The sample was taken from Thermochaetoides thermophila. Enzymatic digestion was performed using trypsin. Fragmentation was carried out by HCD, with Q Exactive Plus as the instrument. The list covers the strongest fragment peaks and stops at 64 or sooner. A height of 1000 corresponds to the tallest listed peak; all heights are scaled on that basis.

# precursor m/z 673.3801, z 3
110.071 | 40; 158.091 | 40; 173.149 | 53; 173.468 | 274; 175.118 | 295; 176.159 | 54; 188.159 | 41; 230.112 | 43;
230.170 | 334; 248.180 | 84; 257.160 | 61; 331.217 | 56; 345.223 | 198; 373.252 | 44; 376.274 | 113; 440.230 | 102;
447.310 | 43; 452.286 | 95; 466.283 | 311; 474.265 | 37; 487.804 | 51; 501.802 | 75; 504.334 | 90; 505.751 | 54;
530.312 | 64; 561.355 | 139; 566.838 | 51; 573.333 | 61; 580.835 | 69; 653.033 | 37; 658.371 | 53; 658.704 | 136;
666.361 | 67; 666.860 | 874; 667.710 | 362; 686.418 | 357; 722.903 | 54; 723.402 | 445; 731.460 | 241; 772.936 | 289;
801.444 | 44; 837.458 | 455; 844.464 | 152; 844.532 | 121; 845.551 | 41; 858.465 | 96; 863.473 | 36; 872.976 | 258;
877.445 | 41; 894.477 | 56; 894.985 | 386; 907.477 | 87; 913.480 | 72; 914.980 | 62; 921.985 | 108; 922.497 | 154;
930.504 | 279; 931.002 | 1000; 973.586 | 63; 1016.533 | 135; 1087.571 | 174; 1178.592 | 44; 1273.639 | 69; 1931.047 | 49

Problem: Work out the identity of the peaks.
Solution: y1-NH3 = 158.09; y1 = 175.12; internal AGT = 230.11; tag ion = 230.17; y2-NH3 = 257.16; b1 = 331.22; y3 = 345.22; b3^2+ = 373.25; b4^2+ = 466.28; y4 = 474.27; b5^2+ = 501.80; b6^2+ = 530.31; y5 = 573.33; b7^2+ = 580.84; b9^2+ = 666.86; precursor-NH3^3+ = 667.71; y6 = 686.42; b10^2+ = 723.40; b11^2+ = 772.94; y7 = 801.44; b12^2+ = 837.46; y14^2+ = 844.46; y8 = 858.47; b13^2+ = 872.98; y10 = 1016.53; y11 = 1087.57; y12 = 1273.64

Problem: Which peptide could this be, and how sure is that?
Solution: (+229.16)-TK(+229.16)GE(+57.02)AGTGDIVEAVR
Certainty: very likely

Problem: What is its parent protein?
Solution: pyridoxal 5'-phosphate synthase (glutamine hydrolyzing) (CTHT_0037170, G0S7V9, Chaetomium thermophilum), residues 158 to 172.

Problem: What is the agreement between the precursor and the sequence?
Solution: The calculated value is m/z 673.3809, and the resulting error is -1.2 ppm.